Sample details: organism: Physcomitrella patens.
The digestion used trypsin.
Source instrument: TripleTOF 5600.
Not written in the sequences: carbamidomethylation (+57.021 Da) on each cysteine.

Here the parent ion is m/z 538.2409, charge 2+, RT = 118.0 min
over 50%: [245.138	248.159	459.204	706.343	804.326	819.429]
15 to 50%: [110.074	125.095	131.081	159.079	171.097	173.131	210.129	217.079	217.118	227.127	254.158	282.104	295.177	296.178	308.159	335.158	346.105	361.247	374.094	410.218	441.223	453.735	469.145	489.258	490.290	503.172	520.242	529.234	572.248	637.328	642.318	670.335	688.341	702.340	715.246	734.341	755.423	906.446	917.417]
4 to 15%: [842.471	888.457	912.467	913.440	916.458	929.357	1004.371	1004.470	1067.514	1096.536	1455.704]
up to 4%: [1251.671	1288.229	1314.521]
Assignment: ASLS(+79.97)M(+15.99)ELTK, probability 99%
Theoretical neutral mass: 1074.4668 Da
Precursor error: +0.4 ppm
Share of listed intensity explained: 44%
Observed mass: 1074.467 Da
Order not shown by the fragments: A1-S2
Peak assignments: a2 = 131.081; b2 = 159.079; y2 = 248.159; y3 = 361.247; y7-H3PO4++ = 410.218; y8-H3PO4++ = 453.735; y7++ = 459.204; p-H3PO4++ = 489.258; y4 = 490.290; p-H2O++ = 529.234; y5 = 637.328; y6-H3PO4 = 706.343; b6 = 715.246; y6 = 804.326; y7-H3PO4 = 819.429; y8-H3PO4 = 906.446; y7 = 917.417; b8 = 929.357